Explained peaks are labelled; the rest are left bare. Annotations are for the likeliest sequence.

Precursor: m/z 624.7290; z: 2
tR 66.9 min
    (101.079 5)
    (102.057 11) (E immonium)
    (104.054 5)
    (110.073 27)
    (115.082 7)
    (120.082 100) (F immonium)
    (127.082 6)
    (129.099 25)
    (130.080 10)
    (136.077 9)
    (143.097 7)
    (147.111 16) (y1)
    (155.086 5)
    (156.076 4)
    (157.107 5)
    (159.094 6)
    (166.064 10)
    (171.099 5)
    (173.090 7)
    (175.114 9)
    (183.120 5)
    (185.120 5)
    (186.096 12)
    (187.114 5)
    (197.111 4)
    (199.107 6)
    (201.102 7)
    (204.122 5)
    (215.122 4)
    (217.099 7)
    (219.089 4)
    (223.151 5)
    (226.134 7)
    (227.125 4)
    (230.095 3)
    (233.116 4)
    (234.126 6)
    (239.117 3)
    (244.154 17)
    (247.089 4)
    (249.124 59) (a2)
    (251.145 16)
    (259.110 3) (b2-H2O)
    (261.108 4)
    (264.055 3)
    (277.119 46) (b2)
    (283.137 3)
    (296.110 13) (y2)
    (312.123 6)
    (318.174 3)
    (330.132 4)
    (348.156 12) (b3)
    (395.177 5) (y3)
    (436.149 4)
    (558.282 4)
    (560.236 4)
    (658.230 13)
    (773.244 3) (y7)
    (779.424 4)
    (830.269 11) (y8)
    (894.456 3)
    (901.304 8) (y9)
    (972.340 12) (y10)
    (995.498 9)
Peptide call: FEAAGDGGC[Methylthio]VC[Methylthio]K
Confidence: near certain, 99%
Modified residues: methylthio (MMTS) blocking on C9 and methylthio (MMTS) blocking on C11
Elemental formula: C49H77N13O17S4
Calculated monoisotopic mass: 1247.4443 Da
Explained intensity: 46%
Backbone bonds with an ion: 7 of 11
Stretches of unproven order: F1-E2, D6-C9

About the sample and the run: Origin (species): Solanum tuberosum. Sample conditions: material: tuber tissue. Proteolysis: trypsin. Which instrument? Q Exactive.